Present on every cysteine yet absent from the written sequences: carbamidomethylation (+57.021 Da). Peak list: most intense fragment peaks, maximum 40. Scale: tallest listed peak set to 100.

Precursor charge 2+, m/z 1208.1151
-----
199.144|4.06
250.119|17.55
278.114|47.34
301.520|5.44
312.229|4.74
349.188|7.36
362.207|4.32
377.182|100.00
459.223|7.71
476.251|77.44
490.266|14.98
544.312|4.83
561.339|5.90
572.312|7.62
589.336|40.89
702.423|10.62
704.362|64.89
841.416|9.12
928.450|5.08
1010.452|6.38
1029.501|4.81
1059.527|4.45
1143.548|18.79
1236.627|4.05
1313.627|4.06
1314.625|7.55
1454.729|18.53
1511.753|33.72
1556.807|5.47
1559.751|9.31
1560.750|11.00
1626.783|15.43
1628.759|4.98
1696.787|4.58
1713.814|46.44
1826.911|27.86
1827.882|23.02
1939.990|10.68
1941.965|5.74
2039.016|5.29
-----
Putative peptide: NYVVIISDGPTINTSHPPQISY (99%)
Modifications: none; Elemental formula: C109H167N27O35; Calculated monoisotopic mass: 2414.2118 Da; Precursor mass error: +1.6 ppm; Share of listed intensity explained: 84%; Bond coverage: 13 of 21; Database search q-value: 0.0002; Measured neutral mass: 2414.216 Da; Termini: one end was not made by the enzyme; Stretches of unproven order: N1-Y2, P10-I12, P17-Y22
Marked peaks: 199.14 [int(VV)]; 250.12 [a2]; 278.11 [b2]; 312.23 [int(VVI)]; 349.19 [a3]; 362.21 [int(YVV)]; 377.18 [b3]; 459.22 [b4-NH3]; 476.25 [b4]; 561.34 [a5]; 572.31 [b5-NH3]; 589.34 [b5]; 702.42 [b6]; 704.36 [y6]; 841.42 [y7]; 928.45 [y8]; 1029.50 [y9]; 1143.55 [y10]; 1454.73 [y13]; 1511.75 [y14]; 1556.81 [b15-H2O]; 1626.78 [y15]; 1696.79 [y16-NH3]; 1713.81 [y16]; 1826.91 [y17]; 1939.99 [y18]

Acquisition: Experimental condition: organism: Gallus gallus; fraction: high-pH fraction 7. The sample was digested using trypsin. Instrument: Q Exactive (fragmentation by HCD).